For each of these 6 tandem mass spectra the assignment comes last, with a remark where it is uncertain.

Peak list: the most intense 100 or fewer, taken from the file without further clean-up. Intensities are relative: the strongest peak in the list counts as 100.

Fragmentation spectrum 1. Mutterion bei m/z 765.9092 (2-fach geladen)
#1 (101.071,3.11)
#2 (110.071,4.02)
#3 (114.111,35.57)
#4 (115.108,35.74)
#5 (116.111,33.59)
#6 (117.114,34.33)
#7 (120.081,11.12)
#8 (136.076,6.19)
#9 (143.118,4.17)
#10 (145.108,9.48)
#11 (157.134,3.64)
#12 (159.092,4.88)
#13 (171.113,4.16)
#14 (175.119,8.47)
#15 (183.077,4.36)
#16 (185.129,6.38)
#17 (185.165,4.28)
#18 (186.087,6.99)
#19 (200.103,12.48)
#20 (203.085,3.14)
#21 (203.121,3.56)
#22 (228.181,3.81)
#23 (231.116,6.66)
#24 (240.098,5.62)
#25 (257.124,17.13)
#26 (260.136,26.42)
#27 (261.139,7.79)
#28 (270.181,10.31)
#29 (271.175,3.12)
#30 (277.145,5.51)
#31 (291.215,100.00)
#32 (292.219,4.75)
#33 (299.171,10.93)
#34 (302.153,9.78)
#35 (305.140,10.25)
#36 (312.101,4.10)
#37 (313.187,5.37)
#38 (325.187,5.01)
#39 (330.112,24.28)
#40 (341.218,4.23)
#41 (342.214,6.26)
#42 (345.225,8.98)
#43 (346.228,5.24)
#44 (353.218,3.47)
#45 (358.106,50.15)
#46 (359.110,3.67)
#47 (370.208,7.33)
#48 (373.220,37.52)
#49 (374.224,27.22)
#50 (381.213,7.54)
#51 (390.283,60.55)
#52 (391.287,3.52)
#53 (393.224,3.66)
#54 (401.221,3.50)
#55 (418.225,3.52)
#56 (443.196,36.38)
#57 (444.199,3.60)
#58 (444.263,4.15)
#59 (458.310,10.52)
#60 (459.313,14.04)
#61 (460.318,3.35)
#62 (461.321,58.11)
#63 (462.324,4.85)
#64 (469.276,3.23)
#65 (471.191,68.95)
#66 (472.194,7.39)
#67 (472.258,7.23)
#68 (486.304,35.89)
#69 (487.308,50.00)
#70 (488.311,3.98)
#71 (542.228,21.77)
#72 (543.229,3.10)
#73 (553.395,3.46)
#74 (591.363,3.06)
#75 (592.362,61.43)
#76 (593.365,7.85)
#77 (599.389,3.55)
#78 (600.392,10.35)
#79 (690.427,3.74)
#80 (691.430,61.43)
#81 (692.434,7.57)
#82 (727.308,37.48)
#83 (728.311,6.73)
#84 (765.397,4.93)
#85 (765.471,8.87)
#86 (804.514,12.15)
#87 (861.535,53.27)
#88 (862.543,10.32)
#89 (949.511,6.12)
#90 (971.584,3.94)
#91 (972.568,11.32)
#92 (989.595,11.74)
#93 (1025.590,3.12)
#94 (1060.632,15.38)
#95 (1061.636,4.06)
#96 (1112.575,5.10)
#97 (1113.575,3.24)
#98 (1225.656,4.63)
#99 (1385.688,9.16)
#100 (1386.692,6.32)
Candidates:
- (itraq4)-C(cam)LYSLINEAFR picked at isotope +1 (outside chance, 30%)
- something unlisted (favoured, 70%)
Peak identities: 175.119: y_1; 393.224: y_3; 949.511: y_8; 1112.575: y_9; 1225.656: y_10; 305.140: b_1; 418.225: b_2; 277.145: a_1; 765.397: precursor²⁺; 120.081: imm(F); 136.076: imm(Y); 145.108: cleaved tag; 114.111: tag reporter; 115.108: tag reporter; 116.111: tag reporter; 117.114: tag reporter; 1113.575: y_9 iso1

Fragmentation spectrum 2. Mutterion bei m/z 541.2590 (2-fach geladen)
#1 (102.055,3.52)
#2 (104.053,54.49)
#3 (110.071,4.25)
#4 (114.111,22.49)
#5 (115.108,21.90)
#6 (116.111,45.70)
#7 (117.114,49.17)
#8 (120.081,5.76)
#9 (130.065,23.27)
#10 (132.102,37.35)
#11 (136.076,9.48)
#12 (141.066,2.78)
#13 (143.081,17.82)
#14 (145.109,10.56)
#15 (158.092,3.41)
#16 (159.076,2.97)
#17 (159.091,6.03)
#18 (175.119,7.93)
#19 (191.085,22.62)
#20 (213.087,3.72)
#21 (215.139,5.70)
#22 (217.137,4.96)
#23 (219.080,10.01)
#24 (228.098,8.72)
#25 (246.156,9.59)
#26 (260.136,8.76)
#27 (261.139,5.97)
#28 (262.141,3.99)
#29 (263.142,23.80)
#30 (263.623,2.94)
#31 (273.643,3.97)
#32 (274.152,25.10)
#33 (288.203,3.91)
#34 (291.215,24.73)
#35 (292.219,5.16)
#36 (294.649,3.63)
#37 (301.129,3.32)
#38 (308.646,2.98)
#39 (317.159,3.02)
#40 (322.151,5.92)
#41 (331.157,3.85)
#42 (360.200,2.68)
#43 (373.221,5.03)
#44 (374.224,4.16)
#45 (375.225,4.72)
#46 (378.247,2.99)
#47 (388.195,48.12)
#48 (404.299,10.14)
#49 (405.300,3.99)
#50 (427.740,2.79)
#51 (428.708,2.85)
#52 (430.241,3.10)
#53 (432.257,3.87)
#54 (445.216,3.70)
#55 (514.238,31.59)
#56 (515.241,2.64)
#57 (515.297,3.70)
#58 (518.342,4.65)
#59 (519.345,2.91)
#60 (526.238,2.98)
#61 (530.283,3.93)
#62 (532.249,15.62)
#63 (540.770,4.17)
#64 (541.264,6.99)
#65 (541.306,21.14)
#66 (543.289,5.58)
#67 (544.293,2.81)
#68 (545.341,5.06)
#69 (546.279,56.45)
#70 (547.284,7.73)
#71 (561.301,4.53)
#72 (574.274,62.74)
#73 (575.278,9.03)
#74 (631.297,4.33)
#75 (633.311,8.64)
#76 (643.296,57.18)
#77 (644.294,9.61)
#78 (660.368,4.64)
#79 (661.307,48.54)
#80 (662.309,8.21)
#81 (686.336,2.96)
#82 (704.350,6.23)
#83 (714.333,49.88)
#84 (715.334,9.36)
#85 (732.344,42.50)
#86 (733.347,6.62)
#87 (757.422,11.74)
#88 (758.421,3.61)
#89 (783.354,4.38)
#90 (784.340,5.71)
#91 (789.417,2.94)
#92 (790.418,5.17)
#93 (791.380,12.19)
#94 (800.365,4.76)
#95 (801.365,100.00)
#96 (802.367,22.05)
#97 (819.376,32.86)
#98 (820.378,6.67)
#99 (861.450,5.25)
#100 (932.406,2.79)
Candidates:
- (itraq4)-ENWSASMI (secure, 99%)
Theoretical neutral mass: 1080.5032 Da
Precursor error: +0.2 ppm
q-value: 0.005
Order not fixed by the main ion series: none
Peak identities: 132.102: y_1; 263.142: y_2; 274.152: b_1; 388.195: b_2; 574.274: b_3; 661.307: b_4; 732.344: b_5; 819.376: b_6; 643.296: b_4-H2O; 714.333: b_5-H2O; 801.365: b_6-H2O; 932.406: b_7-H2O; 246.156: a_1; 360.200: a_2; 546.279: a_3; 633.311: a_4; 704.350: a_5; 791.380: a_6; 532.249: precursor-H2O²⁺; 141.066: internal-SA-H2O; 159.076: internal-SA; 191.085: internal-SM-CO; 219.080: internal-SM; 301.129: internal-NW; 102.055: imm(E); 104.053: imm(M); 159.091: imm(W); 145.109: cleaved tag; 114.111: tag reporter; 115.108: tag reporter; 116.111: tag reporter; 117.114: tag reporter; 547.284: a_3 iso1; 575.278: b_3 iso1; 644.294: b_4-H2O iso1; 662.309: b_4 iso1; 715.334: b_5-H2O iso1; 733.347: b_5 iso1; 802.367: b_6-H2O iso1; 820.378: b_6 iso1

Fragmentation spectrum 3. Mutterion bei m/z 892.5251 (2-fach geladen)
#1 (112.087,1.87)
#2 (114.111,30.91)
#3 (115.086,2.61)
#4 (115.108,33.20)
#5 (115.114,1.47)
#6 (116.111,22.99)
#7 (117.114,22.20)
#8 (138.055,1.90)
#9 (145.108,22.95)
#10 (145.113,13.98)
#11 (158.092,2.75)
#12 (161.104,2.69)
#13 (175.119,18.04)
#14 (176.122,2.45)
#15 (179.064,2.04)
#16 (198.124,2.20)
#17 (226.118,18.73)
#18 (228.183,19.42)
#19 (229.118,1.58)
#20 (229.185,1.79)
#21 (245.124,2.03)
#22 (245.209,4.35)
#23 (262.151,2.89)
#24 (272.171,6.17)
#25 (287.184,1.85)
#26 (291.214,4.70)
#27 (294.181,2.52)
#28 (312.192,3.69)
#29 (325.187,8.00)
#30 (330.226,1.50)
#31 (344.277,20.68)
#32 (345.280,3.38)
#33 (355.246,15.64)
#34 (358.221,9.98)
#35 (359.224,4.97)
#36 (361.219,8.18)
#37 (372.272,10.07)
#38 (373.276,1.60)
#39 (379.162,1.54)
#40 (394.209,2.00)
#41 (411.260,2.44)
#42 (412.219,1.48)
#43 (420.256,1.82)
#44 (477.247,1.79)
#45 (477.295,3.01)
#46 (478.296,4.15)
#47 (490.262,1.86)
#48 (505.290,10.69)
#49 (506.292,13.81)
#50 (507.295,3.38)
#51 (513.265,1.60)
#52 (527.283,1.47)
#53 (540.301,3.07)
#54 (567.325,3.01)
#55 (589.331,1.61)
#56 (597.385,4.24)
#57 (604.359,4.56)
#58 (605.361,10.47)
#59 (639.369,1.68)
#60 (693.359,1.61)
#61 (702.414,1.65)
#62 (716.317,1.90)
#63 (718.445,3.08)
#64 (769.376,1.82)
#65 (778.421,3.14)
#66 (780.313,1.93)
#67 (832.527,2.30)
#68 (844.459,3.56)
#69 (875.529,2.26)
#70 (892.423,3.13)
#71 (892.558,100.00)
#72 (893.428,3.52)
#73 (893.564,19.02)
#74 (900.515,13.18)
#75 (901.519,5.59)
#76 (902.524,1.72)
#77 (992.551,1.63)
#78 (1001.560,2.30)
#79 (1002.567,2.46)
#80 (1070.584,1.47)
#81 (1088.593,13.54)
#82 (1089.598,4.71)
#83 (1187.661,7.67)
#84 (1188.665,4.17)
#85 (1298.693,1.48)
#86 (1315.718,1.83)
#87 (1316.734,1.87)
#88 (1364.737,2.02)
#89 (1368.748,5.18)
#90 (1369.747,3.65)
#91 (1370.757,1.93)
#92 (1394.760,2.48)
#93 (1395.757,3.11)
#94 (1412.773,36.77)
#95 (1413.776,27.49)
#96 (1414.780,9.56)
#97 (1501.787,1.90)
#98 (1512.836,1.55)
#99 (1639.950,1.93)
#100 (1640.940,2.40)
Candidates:
- (itraq4)-KVPQVSTPTLVEVSR (secure, 98%)
Theoretical neutral mass: 1783.0325 Da
Precursor error: +1.7 ppm
Order not fixed by the main ion series: K1-V2, P8-T9
Peak identities: 175.119: y_1; 262.151: y_2; 361.219: y_3; 490.262: y_4; 589.331: y_5; 702.414: y_6; 900.515: y_8; 1001.560: y_9; 1088.593: y_10; 1187.661: y_11; 1315.718: y_12; 1412.773: y_13; 372.272: b_2; 597.385: b_4; 158.092: y_1-NH3; 245.124: y_2-NH3; 1070.584: y_10-H2O; 1298.693: y_12-NH3; 1394.760: y_13-H2O; 1395.757: y_13-NH3; 355.246: b_2-NH3; 245.209: a_1; 344.277: a_2; 198.124: internal-PQ-CO; 226.118: internal-PQ; 229.118: internal-VE; 294.181: internal-PTL-H2O; 312.192: internal-PTL; 325.187: internal-VPQ; 411.260: internal-PTLV; 412.219: internal-PQVS; 513.265: internal-PQVST; 540.301: internal-PTLVE; 639.369: internal-PTLVEV; 112.087: imm(R-NH3); 145.108: cleaved tag; 114.111: tag reporter; 115.108: tag reporter; 115.114: tag reporter; 116.111: tag reporter; 117.114: tag reporter; 176.122: y_1 iso1; 345.280: a_2 iso1; 373.276: b_2 iso1; 901.519: y_8 iso1; 902.524: y_8 iso2; 1002.567: y_9 iso1; 1089.598: y_10 iso1; 1188.665: y_11 iso1; 1413.776: y_13 iso1; 1414.780: y_13 iso2

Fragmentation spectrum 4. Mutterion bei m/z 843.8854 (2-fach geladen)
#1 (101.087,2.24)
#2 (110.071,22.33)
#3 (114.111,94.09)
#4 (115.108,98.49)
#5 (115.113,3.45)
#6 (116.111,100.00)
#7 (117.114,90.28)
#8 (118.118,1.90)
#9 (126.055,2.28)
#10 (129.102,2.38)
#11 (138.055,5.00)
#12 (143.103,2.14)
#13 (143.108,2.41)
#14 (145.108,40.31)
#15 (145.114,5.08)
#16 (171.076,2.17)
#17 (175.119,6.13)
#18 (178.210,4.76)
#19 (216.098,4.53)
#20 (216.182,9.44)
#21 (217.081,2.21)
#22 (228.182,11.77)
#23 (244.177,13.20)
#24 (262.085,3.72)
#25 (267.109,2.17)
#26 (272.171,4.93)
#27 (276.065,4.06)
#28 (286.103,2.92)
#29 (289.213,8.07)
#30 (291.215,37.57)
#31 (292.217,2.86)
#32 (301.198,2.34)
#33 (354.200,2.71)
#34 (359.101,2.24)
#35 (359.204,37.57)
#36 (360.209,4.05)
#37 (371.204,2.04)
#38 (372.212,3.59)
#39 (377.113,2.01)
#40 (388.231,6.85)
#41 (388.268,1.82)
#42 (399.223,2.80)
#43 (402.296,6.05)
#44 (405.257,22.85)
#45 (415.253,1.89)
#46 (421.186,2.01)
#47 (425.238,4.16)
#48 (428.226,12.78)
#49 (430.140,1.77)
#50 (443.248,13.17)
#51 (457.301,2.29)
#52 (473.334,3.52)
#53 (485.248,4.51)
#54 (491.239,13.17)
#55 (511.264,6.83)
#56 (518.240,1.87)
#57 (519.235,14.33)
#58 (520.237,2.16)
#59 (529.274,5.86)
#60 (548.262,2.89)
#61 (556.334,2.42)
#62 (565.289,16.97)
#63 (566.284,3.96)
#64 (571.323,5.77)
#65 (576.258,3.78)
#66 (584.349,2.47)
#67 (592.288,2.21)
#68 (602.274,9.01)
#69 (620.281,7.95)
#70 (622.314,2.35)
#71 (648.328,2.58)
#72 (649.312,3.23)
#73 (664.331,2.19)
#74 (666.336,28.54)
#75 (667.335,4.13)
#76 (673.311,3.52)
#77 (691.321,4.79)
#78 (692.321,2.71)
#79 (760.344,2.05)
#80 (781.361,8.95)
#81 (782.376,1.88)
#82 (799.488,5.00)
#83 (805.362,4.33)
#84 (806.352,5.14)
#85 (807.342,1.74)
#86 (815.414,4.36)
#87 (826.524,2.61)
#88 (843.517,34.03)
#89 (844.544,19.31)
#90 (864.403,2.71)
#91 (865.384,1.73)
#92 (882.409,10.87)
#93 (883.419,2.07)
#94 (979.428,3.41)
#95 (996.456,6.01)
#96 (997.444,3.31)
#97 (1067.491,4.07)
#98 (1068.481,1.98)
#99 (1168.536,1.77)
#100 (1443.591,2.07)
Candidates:
- (itraq4)-VDC(cam)TANTN(deam)TC(cam)NK(itraq4) (secure, 99%)
Theoretical neutral mass: 1685.7593 Da
Precursor error: -1.8 ppm
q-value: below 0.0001
Order not fixed by the main ion series: none
Peak identities: 291.215: y_1; 405.257: y_2; 565.289: y_3; 666.336: y_4; 781.361: y_5; 882.409: y_6; 996.456: y_7; 1067.491: y_8; 1168.536: y_9; 1443.591: y_11; 244.177: b_1; 359.204: b_2; 519.235: b_3; 620.281: b_4; 691.321: b_5; 805.362: b_6; 388.231: y_2-NH3; 548.262: y_3-NH3; 648.328: y_4-H2O; 649.312: y_4-NH3; 864.403: y_6-H2O; 865.384: y_6-NH3; 979.428: y_7-NH3; 576.258: y_9-NH3²⁺; 602.274: b_4-H2O; 673.311: b_5-H2O; 216.182: a_1; 491.239: a_3; 592.288: a_4; 216.098: internal-NT; 217.081: internal-TN(deam); 262.085: internal-C(cam)T; 276.065: internal-DC(cam); 359.101: internal-DC(cam)T-H2O; 377.113: internal-DC(cam)T; 145.108: cleaved tag; 114.111: tag reporter; 115.108: tag reporter; 115.113: tag reporter; 116.111: tag reporter; 117.114: tag reporter; 118.118: tag reporter iso1; 292.217: y_1 iso1; 360.209: b_2 iso1; 520.237: b_3 iso1; 667.335: y_4 iso1; 692.321: b_5 iso1; 883.419: y_6 iso1

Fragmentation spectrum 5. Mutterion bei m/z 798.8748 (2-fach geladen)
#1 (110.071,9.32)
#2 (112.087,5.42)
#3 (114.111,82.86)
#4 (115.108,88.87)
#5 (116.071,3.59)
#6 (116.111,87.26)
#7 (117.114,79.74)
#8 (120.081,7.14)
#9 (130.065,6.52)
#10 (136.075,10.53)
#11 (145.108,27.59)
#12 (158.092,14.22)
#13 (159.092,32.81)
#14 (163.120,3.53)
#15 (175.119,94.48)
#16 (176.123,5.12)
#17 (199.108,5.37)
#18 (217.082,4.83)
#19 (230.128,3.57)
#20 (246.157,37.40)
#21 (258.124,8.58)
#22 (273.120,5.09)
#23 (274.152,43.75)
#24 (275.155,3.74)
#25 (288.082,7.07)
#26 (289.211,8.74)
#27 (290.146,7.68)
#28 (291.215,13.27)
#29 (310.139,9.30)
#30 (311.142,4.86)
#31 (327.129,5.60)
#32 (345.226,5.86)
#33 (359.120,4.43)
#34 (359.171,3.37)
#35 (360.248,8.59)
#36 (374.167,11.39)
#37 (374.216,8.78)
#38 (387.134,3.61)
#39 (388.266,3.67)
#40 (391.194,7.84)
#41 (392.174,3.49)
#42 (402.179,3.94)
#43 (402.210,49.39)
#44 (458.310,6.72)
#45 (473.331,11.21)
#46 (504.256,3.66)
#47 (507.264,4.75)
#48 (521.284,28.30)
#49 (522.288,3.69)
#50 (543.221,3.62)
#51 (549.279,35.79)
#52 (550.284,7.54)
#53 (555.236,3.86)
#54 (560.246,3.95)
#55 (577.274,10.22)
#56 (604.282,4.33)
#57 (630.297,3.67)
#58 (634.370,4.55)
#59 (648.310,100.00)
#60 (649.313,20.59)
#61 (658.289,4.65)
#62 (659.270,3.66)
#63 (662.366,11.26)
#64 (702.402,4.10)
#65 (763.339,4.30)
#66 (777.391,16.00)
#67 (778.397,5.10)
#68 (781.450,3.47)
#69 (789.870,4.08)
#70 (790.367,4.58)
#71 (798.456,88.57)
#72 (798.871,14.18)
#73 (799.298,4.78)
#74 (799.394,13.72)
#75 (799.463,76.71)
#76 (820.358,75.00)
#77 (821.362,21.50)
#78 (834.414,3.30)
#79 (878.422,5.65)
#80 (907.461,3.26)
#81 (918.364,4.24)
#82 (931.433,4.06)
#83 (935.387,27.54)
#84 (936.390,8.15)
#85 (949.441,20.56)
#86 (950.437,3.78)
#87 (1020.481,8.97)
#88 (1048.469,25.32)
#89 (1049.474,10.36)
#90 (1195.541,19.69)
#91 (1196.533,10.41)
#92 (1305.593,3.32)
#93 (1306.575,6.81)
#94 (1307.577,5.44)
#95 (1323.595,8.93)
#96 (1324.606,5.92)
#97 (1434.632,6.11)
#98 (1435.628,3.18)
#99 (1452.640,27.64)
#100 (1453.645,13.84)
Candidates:
- (itraq4)-EQFLDGDAWTN(deam)R (secure, 99%)
Theoretical neutral mass: 1595.7338 Da
Precursor error: +0.8 ppm
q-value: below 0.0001
Order not fixed by the main ion series: none
Peak identities: 175.119: y_1; 290.146: y_2; 391.194: y_3; 577.274: y_4; 648.310: y_5; 763.339: y_6; 820.358: y_7; 935.387: y_8; 1048.469: y_9; 1195.541: y_10; 1323.595: y_11; 274.152: b_1; 402.210: b_2; 549.279: b_3; 662.366: b_4; 777.391: b_5; 834.414: b_6; 949.441: b_7; 1020.481: b_8; 158.092: y_1-NH3; 273.120: y_2-NH3; 374.167: y_3-NH3; 560.246: y_4-NH3; 630.297: y_5-H2O; 918.364: y_8-NH3; 1305.593: y_11-H2O; 1306.575: y_11-NH3; 931.433: b_7-H2O; 246.157: a_1; 374.216: a_2; 521.284: a_3; 634.370: a_4; 789.870: precursor-H2O²⁺; 790.367: precursor-NH3²⁺; 798.871: precursor²⁺; 217.082: internal-TN(deam); 230.128: internal-AW-CO; 258.124: internal-AW; 288.082: internal-DGD; 359.120: internal-DGDA; 359.171: internal-AWT; 112.087: imm(R-NH3); 120.081: imm(F); 159.092: imm(W); 145.108: cleaved tag; 114.111: tag reporter; 115.108: tag reporter; 116.111: tag reporter; 117.114: tag reporter; 176.123: y_1 iso1; 275.155: b_1 iso1; 522.288: a_3 iso1; 550.284: b_3 iso1; 649.313: y_5 iso1; 778.397: b_5 iso1; 821.362: y_7 iso1; 936.390: y_8 iso1; 950.437: b_7 iso1; 1049.474: y_9 iso1; 1307.577: y_11-NH3 iso1; 1324.606: y_11 iso1

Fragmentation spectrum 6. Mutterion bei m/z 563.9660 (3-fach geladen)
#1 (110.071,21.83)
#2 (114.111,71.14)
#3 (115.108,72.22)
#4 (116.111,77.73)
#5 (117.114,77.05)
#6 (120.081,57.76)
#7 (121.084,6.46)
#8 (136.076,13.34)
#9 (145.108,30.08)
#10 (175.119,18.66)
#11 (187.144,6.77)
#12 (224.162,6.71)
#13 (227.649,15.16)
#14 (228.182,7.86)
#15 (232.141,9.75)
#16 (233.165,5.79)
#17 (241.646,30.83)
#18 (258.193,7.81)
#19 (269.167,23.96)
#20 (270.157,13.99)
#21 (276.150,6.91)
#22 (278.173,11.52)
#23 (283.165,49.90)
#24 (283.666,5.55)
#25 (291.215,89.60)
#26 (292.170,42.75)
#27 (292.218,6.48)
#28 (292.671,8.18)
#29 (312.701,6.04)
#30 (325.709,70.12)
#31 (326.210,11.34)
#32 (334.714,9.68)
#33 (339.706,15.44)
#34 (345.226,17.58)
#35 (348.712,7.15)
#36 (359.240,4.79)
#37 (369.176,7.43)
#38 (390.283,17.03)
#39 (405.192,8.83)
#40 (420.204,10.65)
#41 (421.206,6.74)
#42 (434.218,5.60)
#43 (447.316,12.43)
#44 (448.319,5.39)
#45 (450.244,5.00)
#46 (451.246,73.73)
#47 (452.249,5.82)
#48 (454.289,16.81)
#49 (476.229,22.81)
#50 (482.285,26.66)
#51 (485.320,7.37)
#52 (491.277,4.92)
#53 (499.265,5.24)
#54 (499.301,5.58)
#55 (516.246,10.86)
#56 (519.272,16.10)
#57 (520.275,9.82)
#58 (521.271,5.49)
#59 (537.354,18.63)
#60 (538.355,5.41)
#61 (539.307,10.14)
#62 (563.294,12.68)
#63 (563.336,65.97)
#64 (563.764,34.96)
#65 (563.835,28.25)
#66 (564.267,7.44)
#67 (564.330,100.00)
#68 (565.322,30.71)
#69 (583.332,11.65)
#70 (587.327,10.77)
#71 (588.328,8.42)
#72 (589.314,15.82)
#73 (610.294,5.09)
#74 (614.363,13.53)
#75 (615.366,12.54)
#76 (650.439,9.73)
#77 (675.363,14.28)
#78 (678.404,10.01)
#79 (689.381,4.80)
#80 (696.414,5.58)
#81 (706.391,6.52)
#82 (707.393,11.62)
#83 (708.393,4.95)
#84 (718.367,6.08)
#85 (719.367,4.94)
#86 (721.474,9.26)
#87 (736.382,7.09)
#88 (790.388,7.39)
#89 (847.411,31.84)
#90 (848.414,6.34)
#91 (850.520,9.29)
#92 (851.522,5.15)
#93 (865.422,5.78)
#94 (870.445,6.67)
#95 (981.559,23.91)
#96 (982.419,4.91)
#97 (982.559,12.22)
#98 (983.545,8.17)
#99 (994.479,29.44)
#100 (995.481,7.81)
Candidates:
- (itraq4)-SLHTLFGD(-h2o)ELC(cam)K(itraq4) (favoured, 70%)
- (itraq4)-SLHTLFGDE(-h2o)LC(cam)K(itraq4) (outside chance, 20%)
Too few site-determining ions to place the modification firmly.
Peak identities under the best match: 291.215: y_1; 451.246: y_2; 790.388: y_5; 847.411: y_6; 994.479: y_7; 232.141: b_1; 345.226: b_2; 482.285: b_3; 241.646: b_3²⁺; 583.332: b_4; 292.170: b_4²⁺; 696.414: b_5; 348.712: b_5²⁺; 499.265: b_8²⁺; 434.218: y_2-NH3; 675.363: y_4-H2O; 283.165: b_4-H2O²⁺; 678.404: b_5-H2O; 339.706: b_5-H2O²⁺; 454.289: a_3; 110.071: imm(H); 120.081: imm(F); 145.108: cleaved tag; 114.111: tag reporter; 115.108: tag reporter; 116.111: tag reporter; 117.114: tag reporter; 121.084: imm(F) iso1; 283.666: b_4-H2O²⁺ iso1; 292.218: y_1 iso1; 292.671: b_4²⁺ iso1; 452.249: y_2 iso1; 848.414: y_6 iso1; 995.481: y_7 iso1

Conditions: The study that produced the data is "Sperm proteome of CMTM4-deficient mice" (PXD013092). Sample species: Mus musculus. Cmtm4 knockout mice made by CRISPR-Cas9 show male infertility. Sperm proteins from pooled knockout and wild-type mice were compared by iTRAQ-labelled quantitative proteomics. Experimental condition: material: sperm; itraq mix: Cmtm4 knockout and wild type. Proteolysis was carried out with trypsin. MS used: Q Exactive.